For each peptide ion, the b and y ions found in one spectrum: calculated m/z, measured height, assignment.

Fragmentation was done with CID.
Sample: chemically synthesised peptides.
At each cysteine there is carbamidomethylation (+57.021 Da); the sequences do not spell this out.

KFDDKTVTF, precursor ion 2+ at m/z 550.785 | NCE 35
166.086	95	y1
267.134	634	y2
276.171	119	b2
298.176	3	y5++
317.663	4	b5++
355.690	1	y6++
366.202	21	y3
368.187	20	b6++
391.198	236	b3
413.203	9	y7++
417.721	62	b7++
467.250	22	y4
468.245	542	b8++
486.737	16	y8++
506.225	306	b4
595.345	208	y5
634.320	198	b5
710.372	264	y6
735.367	92	b6
825.399	481	y7
834.436	724	b7
935.483	124	b8
972.467	999	y8

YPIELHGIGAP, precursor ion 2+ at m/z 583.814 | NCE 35
187.108	7	y2
244.129	18	y3
261.123	21	b2
332.692	1	y7++
357.213	4	y4
374.207	15	b3
377.200	1	b6++
397.214	1	y8++
405.711	11	b7++
414.235	14	y5
453.756	20	y9++
462.253	30	b8++
490.764	153	b9++
502.282	115	y10++
503.250	47	b4
526.282	999	b10++
551.294	26	y6
616.334	16	b5
664.378	30	y7
753.393	68	b6
793.420	53	y8
810.414	22	b7
906.504	83	y9
923.499	160	b8
980.520	55	b9
1003.557	14	y10
1051.557	582	b10

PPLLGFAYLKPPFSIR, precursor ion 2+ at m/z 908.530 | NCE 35
288.203	5	y2
308.197	44	b3
375.235	14	y3
421.281	79	b4
478.302	26	b5
479.298	10	y8++
522.303	8	y4
596.348	5	y10++
599.355	17	b11++
619.356	40	y5
625.371	62	b6
669.882	21	y11++
696.408	102	b7
698.393	51	y12++
716.409	999	y6
721.416	15	b13++
754.935	50	y13++
764.932	21	b14++
811.477	59	y14++
821.474	13	b15++
844.504	301	y7
859.471	277	b8
860.003	277	y15++
957.588	184	y8
972.555	221	b9
1100.650	401	b10
1120.651	215	y9
1191.688	189	y10
1197.703	13	b11
1294.756	4	b12
1338.757	76	y11
1395.778	161	y12
1441.824	11	b13
1508.862	43	y13
1528.856	4	b14
1621.946	21	y14
1641.940	26	b15
1718.999	9	y15

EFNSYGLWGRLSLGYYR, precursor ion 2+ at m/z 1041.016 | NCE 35
338.182	85	y2
391.161	16	b3
478.193	69	b4
501.246	122	y3
542.799	100	y9++
558.267	359	y4
635.838	155	y10++
641.257	10	b5
662.328	103	b11++
671.351	365	y5
692.380	117	y11++
698.278	51	b6
705.844	36	b12++
720.891	146	y12++
758.383	761	y6
762.386	18	b13++
802.423	474	y13++
811.362	75	b7
845.939	509	y14++
871.467	999	y7
872.428	391	b15++
902.960	387	y15++
997.441	345	b8
1027.568	119	y8
1054.463	72	b9
1084.590	135	y9
1210.564	800	b10
1270.669	98	y10
1323.648	302	b11
1383.753	92	y11
1410.680	226	b12
1440.775	83	y12
1523.764	358	b13
1580.786	181	b14
1603.838	13	y13
1690.870	36	y14
1743.849	323	b15
1804.913	12	y15
1906.912	658	b16

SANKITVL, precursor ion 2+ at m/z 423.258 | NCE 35
132.102	174	y1
159.076	98	b2
201.111	38	b4++
231.170	128	y2
273.119	9	b3
287.202	2	y5++
308.177	7	b6++
332.218	51	y3
344.224	88	y6++
357.711	173	b7++
379.742	16	y7++
401.214	76	b4
445.302	38	y4
514.298	98	b5
573.397	42	y5
615.346	249	b6
687.440	411	y6
714.414	999	b7
758.477	4	y7

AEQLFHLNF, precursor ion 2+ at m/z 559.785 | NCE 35
166.086	106	y1
201.087	134	b2
280.129	138	y2
329.146	321	b3
339.174	4	y5++
363.682	9	b6++
393.213	112	y3
420.224	16	b7++
442.230	207	b4
459.745	365	y7++
477.246	999	b8++
524.267	100	y8++
530.272	344	y4
589.298	183	b5
677.341	370	y5
726.357	181	b6
790.425	496	y6
839.441	239	b7
918.483	272	y7
953.484	484	b8
1047.526	1	y8

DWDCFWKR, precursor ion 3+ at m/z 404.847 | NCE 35
152.111	1	y2++
175.119	4	y1
245.150	2	y3++
302.114	102	b2
303.214	18	y2
318.684	4	y4++
398.700	133	y5++
417.140	5	b3
456.213	999	y6++
489.293	3	y3
549.253	30	y7++
577.171	1	b4
636.362	2	y4
724.240	1	b5
796.392	1	y5
910.319	1	b6
911.419	1	y6

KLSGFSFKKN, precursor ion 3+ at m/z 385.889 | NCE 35
131.081	1	y2++
133.061	28	y1
165.113	2	b3++
195.129	6	y3++
242.186	19	b2
261.156	31	y2
267.158	6	b5++
268.663	53	y4++
310.674	6	b6++
312.179	75	y5++
329.218	45	b3
386.240	17	b4
389.251	9	y3
414.224	64	y7++
448.255	10	b8++
457.740	852	y8++
512.303	97	b9++
514.282	999	y9++
533.308	28	b5
536.319	44	y4
620.340	19	b6
623.351	52	y5
767.409	12	b7
827.441	8	y7
895.504	10	b8
914.473	3	y8

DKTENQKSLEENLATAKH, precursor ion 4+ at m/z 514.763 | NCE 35
156.077	133	y1
173.092	18	b3++
176.436	1	y5+++
178.108	3	y3++
214.131	3	y6+++
228.632	42	y4++
237.613	4	b4++
244.129	55	b2
252.145	5	y7+++
264.150	53	y5++
282.143	3	b7+++
284.172	28	y2
294.635	11	b5++
295.159	11	y8+++
320.692	38	y6++
338.173	8	y9+++
345.177	21	b3
348.849	8	b9+++
355.209	88	y3
358.664	16	b6++
377.714	38	y7++
391.863	18	b10+++
422.712	29	b7++
442.235	53	y8++
456.257	438	y4
466.228	64	b8++
472.892	47	b12+++
474.219	66	b4
490.263	48	y13+++
506.757	103	y9++
510.586	1	b13+++
522.770	36	b9++
527.294	368	y5
528.278	199	y14+++
534.265	35	b14+++
563.299	38	y10++
567.948	51	b15+++
571.292	42	y15+++
587.291	168	b10++
588.262	75	b5
591.627	33	b16+++
604.974	308	y16+++
606.815	202	y11++
634.325	83	b17+++
640.378	133	y6
647.673	21	y17+++
651.812	136	b11++
670.862	55	y12++
708.834	999	b12++
716.321	44	b6
754.421	16	y7
765.376	330	b13++
791.913	20	y14++
800.894	31	b14++
844.416	26	b7
851.418	17	b15++
856.434	12	y15++
883.463	12	y8
886.937	65	b16++
931.448	10	b8
1012.506	3	y9
1044.532	3	b9
1125.590	1	y10
1173.575	7	b10
1212.622	1	y11
1302.617	1	b11
1340.717	1	y12
1416.660	1	b12
1468.775	1	y13
1529.744	1	b13

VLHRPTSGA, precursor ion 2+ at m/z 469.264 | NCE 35
147.076	3	y2
213.160	30	b2
234.108	6	y3
253.664	2	b4++
302.190	1	b5++
335.156	2	y4
350.219	70	b3
352.714	9	b6++
363.188	999	y7++
396.230	24	b7++
419.730	161	y8++
424.741	50	b8++
432.209	82	y5
506.320	75	b4
588.310	137	y6
603.373	1	b5
704.420	11	b6
725.369	239	y7
791.452	4	b7
838.453	6	y8
848.474	2	b8

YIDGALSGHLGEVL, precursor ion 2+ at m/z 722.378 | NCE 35
231.170	43	y2
277.155	61	b2
360.213	7	y3
392.182	63	b3
406.219	3	y8++
417.234	12	y4
449.203	12	b4
462.761	3	y9++
498.280	2	y10++
514.264	5	b10++
520.240	130	b5
526.790	4	y11++
530.318	40	y5
542.775	16	b11++
584.304	33	y12++
607.296	436	b12++
633.324	183	b6
640.846	21	y13++
656.830	999	b13++
667.377	31	y6
724.399	1	y7
777.378	13	b8
811.431	354	y8
914.437	59	b9
924.515	309	y9
995.552	39	y10
1027.521	84	b10
1052.573	89	y11
1084.542	36	b11
1167.600	317	y12
1213.585	318	b12
1280.684	2	y13
1312.653	36	b13

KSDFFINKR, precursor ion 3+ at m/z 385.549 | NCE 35
152.111	1	y2++
175.119	28	y1
209.132	19	y3++
216.134	3	b2
265.674	45	y4++
303.214	21	y2
313.153	7	b5++
331.161	53	b3
339.208	27	y5++
369.695	10	b6++
412.742	190	y6++
417.257	192	y3
470.256	104	y7++
478.230	25	b4
513.772	999	y8++
530.341	71	y4
625.298	52	b5
677.409	10	y5
738.382	8	b6
824.478	2	y6
852.425	2	b7

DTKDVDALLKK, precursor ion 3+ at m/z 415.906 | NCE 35
138.108	5	y2++
147.113	200	y1
173.092	42	b3++
194.650	38	y3++
217.082	44	b2
251.192	173	y4++
275.208	166	y2
280.140	17	b5++
286.710	910	y5++
337.653	115	b6++
344.224	169	y6++
345.177	59	b3
373.172	132	b7++
388.292	999	y3
393.758	527	y7++
451.271	225	y8++
460.204	140	b4
486.256	54	b9++
501.376	475	y4
515.319	330	y9++
550.303	166	b10++
559.272	388	b5
565.843	224	y10++
572.413	236	y5
674.299	363	b6
687.440	64	y6
745.336	233	b7
786.508	2	y7
858.420	50	b8
901.535	12	y8
971.504	35	b9
1029.630	1	y9